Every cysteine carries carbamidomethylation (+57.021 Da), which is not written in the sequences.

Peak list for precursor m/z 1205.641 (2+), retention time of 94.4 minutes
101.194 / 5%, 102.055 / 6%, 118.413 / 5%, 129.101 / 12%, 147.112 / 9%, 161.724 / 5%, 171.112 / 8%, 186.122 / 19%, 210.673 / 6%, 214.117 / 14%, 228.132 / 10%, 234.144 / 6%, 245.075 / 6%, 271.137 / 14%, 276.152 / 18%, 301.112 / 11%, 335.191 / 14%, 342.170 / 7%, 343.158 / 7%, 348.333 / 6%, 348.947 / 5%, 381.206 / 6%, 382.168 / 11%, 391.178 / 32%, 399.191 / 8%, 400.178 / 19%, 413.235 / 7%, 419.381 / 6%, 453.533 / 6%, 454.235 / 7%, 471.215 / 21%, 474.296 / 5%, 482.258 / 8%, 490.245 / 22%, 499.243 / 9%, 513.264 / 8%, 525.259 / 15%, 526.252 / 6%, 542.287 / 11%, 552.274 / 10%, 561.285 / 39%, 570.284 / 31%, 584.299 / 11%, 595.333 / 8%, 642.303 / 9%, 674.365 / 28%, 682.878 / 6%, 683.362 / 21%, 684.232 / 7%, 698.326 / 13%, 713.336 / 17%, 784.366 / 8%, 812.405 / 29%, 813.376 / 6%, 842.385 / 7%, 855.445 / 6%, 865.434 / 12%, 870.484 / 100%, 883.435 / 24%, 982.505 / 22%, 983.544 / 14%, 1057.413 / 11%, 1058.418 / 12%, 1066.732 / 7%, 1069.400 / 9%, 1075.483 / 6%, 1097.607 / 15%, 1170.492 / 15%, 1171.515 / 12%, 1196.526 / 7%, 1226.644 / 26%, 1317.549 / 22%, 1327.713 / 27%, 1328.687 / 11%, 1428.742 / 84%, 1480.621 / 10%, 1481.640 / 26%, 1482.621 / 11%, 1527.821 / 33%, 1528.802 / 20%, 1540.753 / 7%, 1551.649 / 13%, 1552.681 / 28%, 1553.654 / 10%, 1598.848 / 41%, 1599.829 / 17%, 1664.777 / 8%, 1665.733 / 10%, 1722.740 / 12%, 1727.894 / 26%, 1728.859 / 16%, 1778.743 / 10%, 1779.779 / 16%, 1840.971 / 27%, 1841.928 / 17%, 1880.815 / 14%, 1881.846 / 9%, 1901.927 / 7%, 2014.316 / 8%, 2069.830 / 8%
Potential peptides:
#1 AVGDQVLEAVTTENLPVLAVDEK	secure
Mods: none | Molecular formula: C105H176N26O38 | Share of listed intensity explained: 54% | Backbone bonds with an ion: 19 of 22 | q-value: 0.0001 | Protein: TPM domain-containing protein (AXG93_1842s1090, A0A176WGG9) | Position in protein: 175-197 | Taxon: Marchantia polymorpha | Neutral mass: 2409.267 Da | Residues the ladder does not order: A1-V2, N14-L15, P16-V17
Interpreted peaks:
102.055	immonium E
129.101	y1-H2O
147.112	y1
171.112	b2
228.132	b3
245.075	int. DE
276.152	y2
301.112	int. GDQ
343.158	b4
391.178	y3
400.178	int. VGDQ
413.235	int. VLEA
471.215	b5
490.245	y4
542.287	a6
552.274	b6-H2O
561.285	y5
570.284	b6
674.365	y6
683.362	b7
812.405	b8
855.445	y16-H2O++
865.434	b9-H2O
870.484	y8
883.435	b9
982.505	b10
1097.607	y10
1226.644	y11
1327.713	y12
1428.742	y13
1527.821	y14
1540.753	b15
1598.848	y15
1727.894	y16
1840.971	y17

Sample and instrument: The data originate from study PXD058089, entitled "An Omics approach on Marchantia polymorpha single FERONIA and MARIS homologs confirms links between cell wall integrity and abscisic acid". Source organism: Marchantia polymorpha. Recorded for this sample: run type: fraction series; material: thallus with rhizoids; pooled conditions: Tak-1, Tak-2, Mpfer-1, Mpmri-1; extract: strong cation exchange fractionation; fraction: SCX fraction 6. Digestion: trypsin. Setup: Q Exactive Plus, HCD.